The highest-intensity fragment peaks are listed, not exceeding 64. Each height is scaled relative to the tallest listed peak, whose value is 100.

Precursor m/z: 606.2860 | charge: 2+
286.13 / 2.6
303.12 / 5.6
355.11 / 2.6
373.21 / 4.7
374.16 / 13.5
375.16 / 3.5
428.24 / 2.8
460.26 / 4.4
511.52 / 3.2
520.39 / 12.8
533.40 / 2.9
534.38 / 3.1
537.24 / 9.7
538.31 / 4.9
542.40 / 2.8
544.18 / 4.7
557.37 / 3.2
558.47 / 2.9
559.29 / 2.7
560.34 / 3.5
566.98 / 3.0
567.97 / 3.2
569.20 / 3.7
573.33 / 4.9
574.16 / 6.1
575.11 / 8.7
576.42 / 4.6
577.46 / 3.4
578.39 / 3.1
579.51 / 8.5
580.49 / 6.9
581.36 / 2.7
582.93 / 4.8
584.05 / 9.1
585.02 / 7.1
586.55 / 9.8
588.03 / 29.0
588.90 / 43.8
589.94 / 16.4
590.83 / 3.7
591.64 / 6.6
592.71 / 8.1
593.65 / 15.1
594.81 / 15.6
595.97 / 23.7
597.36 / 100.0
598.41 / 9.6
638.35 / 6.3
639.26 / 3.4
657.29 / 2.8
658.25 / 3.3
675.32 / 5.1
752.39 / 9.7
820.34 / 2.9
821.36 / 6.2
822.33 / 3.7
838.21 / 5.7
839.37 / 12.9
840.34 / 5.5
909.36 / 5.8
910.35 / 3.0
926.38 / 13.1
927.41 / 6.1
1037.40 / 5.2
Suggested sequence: GDLSSNTYAQR (prob. 99%)
Elemental formula: C49H78N16O20 | Calculated monoisotopic mass: 1210.5578 Da | Intensity explained: 43% | Cleavages seen: 9 of 10 | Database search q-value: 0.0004 | Measured neutral mass: 1210.557 Da | Residues whose order the peaks leave open: G1-D2
Explained peaks:
y2+	303.12
b4-H2O+	355.11
b4+	373.21
y3+	374.16
y3+ isotope	375.16
b5+	460.26
y9++	520.39
y4+	537.24
b6+	574.16
parent-H2O++	597.36
y5+	638.35
y5+ isotope	639.26
b7-H2O+	657.29
b7-NH3+	658.25
b7+	675.32
y6+	752.39
b8-H2O+	820.34
y7+	839.37
y7+ isotope	840.34
y8+	926.38
y8+ isotope	927.41
b10+	1037.40

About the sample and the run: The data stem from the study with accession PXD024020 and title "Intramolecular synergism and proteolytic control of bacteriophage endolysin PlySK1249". Species in the dataset: Streptococcus agalactiae FSL S3-026 and Streptococcus dysgalactiae subsp. equisimilis SK1249. Digest: trypsin. Fragments were measured at unit resolution, so match them within 0.5 m/z.